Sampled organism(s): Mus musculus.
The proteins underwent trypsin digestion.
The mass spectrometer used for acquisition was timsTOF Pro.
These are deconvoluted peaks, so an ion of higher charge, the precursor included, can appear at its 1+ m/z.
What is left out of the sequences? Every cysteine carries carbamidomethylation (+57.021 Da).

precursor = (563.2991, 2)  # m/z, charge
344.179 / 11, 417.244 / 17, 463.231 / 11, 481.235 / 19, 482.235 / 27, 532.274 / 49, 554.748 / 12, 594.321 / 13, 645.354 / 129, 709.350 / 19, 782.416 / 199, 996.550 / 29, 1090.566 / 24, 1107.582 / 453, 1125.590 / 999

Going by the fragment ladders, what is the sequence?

The precursor ion at m/z 563.2991 carries charge 2+, so its neutral mass is 1124.584 Da.

y ions, from the C-terminus, starting at water plus a proton (19.018):
y(n) 417.244: +398.226 = a gap (residues unknown)
y(n) 532.274: +115.030 = D
y(n) 645.354: +113.080 = L/I
y(n) 782.416: +137.062 = H
y(n) 996.550: +214.134 = a mass that would fit L/I + T
From the final y ion to the whole peptide (MH+): 129.04 = E

b ladder, starting at 1.007 for a proton, read from the N-terminus:
b(n) 344.179: +343.172 = a gap (residues unknown)
b(n) 481.235: +137.056 = H
b(n) 594.321: +113.086 = L/I
b(n) 709.350: +115.029 = D
Subtract the last b ion from the whole peptide (MH+, less water): 398.23 = a gap (residues unknown)

Result: E<gap 214.134>HLD<gap 398.226>, incomplete where a mass is shown. L is written for L/I.

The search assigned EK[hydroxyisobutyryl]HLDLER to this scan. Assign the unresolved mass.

The gap of 214.134 is K[hydroxyisobutyryl], calculated 214.132.
The gap of 398.226 is LER, calculated 398.228.
Total: 1124.583 Da calculated, 1124.584 Da from the precursor.

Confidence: 90%
Identified fragments: 344.179 (b2+); 417.244 (y3+); 463.231 (b3-H2O+); 481.235 (b3+); 532.274 (y4+); 594.321 (b4+); 645.354 (y5+); 709.350 (b5+); 782.416 (y6+); 996.550 (y7+); 1125.590 (precursor+)